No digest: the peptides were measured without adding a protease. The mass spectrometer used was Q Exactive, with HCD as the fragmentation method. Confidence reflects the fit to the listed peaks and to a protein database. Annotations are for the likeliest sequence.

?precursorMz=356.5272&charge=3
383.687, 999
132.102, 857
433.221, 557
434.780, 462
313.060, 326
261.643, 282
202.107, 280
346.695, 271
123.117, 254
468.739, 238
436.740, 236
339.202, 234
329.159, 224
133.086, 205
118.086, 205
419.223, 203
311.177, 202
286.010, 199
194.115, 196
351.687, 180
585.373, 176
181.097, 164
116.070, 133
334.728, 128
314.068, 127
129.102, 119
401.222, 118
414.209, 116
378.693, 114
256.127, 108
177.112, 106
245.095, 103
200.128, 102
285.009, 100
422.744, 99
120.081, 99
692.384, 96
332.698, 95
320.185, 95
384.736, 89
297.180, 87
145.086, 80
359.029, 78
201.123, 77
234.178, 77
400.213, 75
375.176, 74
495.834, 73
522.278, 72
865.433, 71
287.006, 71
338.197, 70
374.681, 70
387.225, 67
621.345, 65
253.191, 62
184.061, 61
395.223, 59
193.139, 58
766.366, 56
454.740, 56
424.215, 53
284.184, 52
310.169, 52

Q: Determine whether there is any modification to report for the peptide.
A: Yes, it is modified: oxidation on M1.

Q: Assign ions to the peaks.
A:
132.102 y1
181.097 b2-CH4SO
245.095 b2
374.681 b6-H2O^2+
375.176 b6-NH3^2+
383.687 b6^2+
424.215 b7-H2O^2+
433.221 b7^2+
468.739 b8^2+
522.278 int(HLRD)
766.366 b6
865.433 b7

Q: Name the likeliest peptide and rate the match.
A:
* M[+15.9949]PHLRDVAL (confidence 0.95)

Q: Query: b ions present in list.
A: b2, b6, b7 and b8.

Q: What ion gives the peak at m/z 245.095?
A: m/z 245.095 is due to b2, that is, the first 2 residues (MP), charge 1+.

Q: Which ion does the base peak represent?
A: The peak at m/z 383.687 belongs to b6^2+, i.e. the first 6 residues (MPHLRD), charge 2+.